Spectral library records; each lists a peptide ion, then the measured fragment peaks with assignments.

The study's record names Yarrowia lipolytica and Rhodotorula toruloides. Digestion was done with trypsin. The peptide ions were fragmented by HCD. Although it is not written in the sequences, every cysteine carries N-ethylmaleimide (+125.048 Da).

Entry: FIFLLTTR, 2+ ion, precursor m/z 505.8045
{110.071, 32},
{120.081, 220} = immonium F,
{127.086, 31},
{129.102, 32},
{130.086, 29},
{136.075, 741},
{147.112, 71},
{155.081, 232},
{157.134, 31},
{199.181, 38},
{227.175, 31},
{233.165, 619} = a(2),
{240.170, 25},
{244.165, 32},
{249.160, 887},
{258.635, 24},
{261.160, 244} = b(2),
{268.166, 339},
{277.155, 169},
{284.197, 30},
{353.255, 117},
{372.689, 20},
{374.244, 21} = int IFL,
{375.729, 32} = y(6)^2+,
{377.214, 89} = y(3),
{379.202, 51},
{381.250, 213},
{399.267, 26},
{407.234, 35},
{408.228, 72} = b(3),
{413.238, 296},
{413.572, 320},
{413.908, 34},
{466.339, 57},
{471.776, 25},
{480.781, 50},
{485.775, 27},
{490.299, 215} = y(4),
{494.334, 103},
{498.249, 21},
{516.260, 118},
{540.260, 53},
{542.316, 33},
{570.826, 66},
{571.327, 91},
{579.425, 21},
{603.382, 205} = y(5),
{607.417, 27},
{610.348, 75},
{613.278, 22},
{619.353, 583},
{619.854, 630},
{631.287, 131},
{653.343, 59},
{665.850, 37},
{722.441, 47},
{726.358, 33},
{744.371, 237},
{749.398, 44},
{750.450, 999} = y(6),
{839.443, 37},
{857.453, 259},
{863.524, 51},
{970.536, 165}
Reliability: secure